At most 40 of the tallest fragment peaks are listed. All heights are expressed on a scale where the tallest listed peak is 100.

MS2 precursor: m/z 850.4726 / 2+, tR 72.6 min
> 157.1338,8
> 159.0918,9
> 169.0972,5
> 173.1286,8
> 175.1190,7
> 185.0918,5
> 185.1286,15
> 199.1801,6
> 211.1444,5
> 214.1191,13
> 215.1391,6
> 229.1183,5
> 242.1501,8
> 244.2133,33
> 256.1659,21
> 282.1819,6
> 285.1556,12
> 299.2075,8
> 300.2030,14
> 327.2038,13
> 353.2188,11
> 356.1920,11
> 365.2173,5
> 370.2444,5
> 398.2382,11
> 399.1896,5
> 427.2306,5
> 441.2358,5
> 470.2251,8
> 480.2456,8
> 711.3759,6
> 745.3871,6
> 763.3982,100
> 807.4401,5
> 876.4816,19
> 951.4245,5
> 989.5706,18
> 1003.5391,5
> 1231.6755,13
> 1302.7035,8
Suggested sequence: LAAAAANQLIPSVDAFK (prob. 99%)
Calculated monoisotopic mass: 1698.9305 Da
Mass error: +0.1 ppm
Explained intensity: 73%
Bond coverage: 10 of 16
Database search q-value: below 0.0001
From protein: Adhesin 112 (EhADH112) (EHI_181220, A0A8U0WNY2)
Residues: 206-222
Precursor neutral mass: 1698.931 Da
Residues the ladder does not order: L1-A2, N7-Q8, P11-V13, A15-K17
Assignments: 157.1338: a_2, 185.0918: int. PS, 185.1286: b_2, 211.1444: int. IP, 214.1191: int. AAA, 242.1501: int. QL, 256.1659: b_3, 285.1556: int. AAAA, 299.2075: a_4, 327.2038: b_4, 356.1920: int. NQL, 365.2173: y_3, 370.2444: a_5, 398.2382: b_5, 399.1896: int. PSVD, 427.2306: int. ANQL, 470.2251: int. PSVDA, 480.2456: y_4, 711.3759: b_8, 745.3871: y_7-H2O, 763.3982: y_7, 807.4401: b_9-NH3, 876.4816: y_8, 989.5706: y_9, 1231.6755: y_11, 1302.7035: y_12

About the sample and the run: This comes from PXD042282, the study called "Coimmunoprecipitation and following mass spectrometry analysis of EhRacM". The sample comes from Entamoeba histolytica HM-1:IMSS. Conditions of this sample: strain: HM-1:IMSS; material: trophozoites; genotype: HA-EhRacM overexpression; treatment: DSP crosslinking; medium: BIS medium; extract: anti-HA co-immunoprecipitation eluate. The sample was digested using trypsin. MS/MS acquired on Orbitrap Fusion Lumos.